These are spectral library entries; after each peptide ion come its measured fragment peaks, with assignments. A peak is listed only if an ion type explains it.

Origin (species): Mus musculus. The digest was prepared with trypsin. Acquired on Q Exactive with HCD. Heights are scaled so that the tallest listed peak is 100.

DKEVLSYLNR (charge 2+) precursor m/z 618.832
m/z: 173.13 | height: 30 | label: LS-CO internal
m/z: 175.12 | height: 70 | label: y1
m/z: 201.12 | height: 17 | label: LS internal
m/z: 226.12 | height: 79 | label: b2-H2O
m/z: 228.13 | height: 7 | label: LN internal
m/z: 229.12 | height: 10 | label: EV internal
m/z: 244.13 | height: 44 | label: b2
m/z: 272.13 | height: 9 | label: y2-NH3
m/z: 355.16 | height: 40 | label: b3-H2O
m/z: 364.19 | height: 8 | label: LSY internal
m/z: 373.17 | height: 55 | label: b3
m/z: 402.25 | height: 7 | label: y3
m/z: 472.24 | height: 9 | label: b4
m/z: 565.31 | height: 24 | label: y4
m/z: 652.34 | height: 77 | label: y5
m/z: 765.43 | height: 100 | label: y6
m/z: 864.49 | height: 74 | label: y7
m/z: 975.53 | height: 7 | label: y8-H2O
m/z: 993.54 | height: 76 | label: y8
ID confidence: firm, 99%

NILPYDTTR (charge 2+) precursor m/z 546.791
m/z: 157.11 | height: 2 | label: y1-H2O
m/z: 158.09 | height: 10 | label: y1-NH3
m/z: 175.12 | height: 42 | label: y1
m/z: 200.14 | height: 100 | label: a2
m/z: 228.13 | height: 37 | label: b2
m/z: 233.13 | height: 8 | label: PY-CO internal
m/z: 261.12 | height: 2 | label: PY internal
m/z: 341.22 | height: 8 | label: b3
m/z: 376.15 | height: 3 | label: PYD internal
m/z: 376.68 | height: 7 | label: y6++
m/z: 377.21 | height: 16 | label: y3
m/z: 475.21 | height: 2 | label: y4-NH3
m/z: 492.24 | height: 8 | label: y4
m/z: 655.30 | height: 9 | label: y5
m/z: 735.33 | height: 3 | label: y6-NH3
m/z: 752.36 | height: 54 | label: y6
m/z: 865.44 | height: 25 | label: y7
ID confidence: firm, 99%

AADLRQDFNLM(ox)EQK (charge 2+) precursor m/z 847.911
m/z: 240.10 | height: 11 | label: b3-H2O
m/z: 257.16 | height: 64 | label: y2-H2O
m/z: 258.11 | height: 27 | label: b3
m/z: 258.14 | height: 100 | label: y2-NH3
m/z: 275.17 | height: 69 | label: y2
m/z: 386.20 | height: 51 | label: y3-H2O
m/z: 487.25 | height: 19 | label: y4-CH4SO
m/z: 527.30 | height: 16 | label: b5
m/z: 600.34 | height: 13 | label: y5-CH4SO
m/z: 770.38 | height: 56 | label: b7
m/z: 917.45 | height: 16 | label: b8
m/z: 1031.48 | height: 29 | label: b9
m/z: 1116.58 | height: 19 | label: a10
m/z: 1144.56 | height: 18 | label: b10
ID confidence: firm, 99%